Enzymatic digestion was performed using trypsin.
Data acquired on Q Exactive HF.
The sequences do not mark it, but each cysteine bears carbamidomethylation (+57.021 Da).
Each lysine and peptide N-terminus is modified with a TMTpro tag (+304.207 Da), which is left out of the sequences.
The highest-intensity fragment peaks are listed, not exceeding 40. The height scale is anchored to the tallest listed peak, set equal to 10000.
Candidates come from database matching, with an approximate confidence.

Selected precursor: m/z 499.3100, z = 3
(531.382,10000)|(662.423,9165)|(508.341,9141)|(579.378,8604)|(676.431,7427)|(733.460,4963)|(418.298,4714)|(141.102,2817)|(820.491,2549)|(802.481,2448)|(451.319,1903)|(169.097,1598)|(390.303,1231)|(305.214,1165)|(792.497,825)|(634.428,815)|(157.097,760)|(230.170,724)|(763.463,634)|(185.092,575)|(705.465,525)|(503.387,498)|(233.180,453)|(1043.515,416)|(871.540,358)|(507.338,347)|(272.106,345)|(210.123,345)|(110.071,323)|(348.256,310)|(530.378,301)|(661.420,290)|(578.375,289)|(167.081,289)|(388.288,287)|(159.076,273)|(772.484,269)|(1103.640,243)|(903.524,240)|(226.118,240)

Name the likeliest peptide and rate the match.
1) LLMASPAGK, 99%

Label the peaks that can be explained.
531.382	b2
662.423	b3
508.341	y2
579.378	y3
676.431	y4
733.460	b4
418.298	b1
141.102	int PA-CO
820.491	b5
802.481	b5-H2O
451.319	y1
169.097	int PA
390.303	a1
305.214	tag ion
792.497	a5
634.428	a3
157.097	int SP-CO
763.463	y5
185.092	int SP
705.465	a4
503.387	a2
167.081	int SP-H2O
159.076	int AS
226.118	int PAG

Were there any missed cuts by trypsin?
It has none.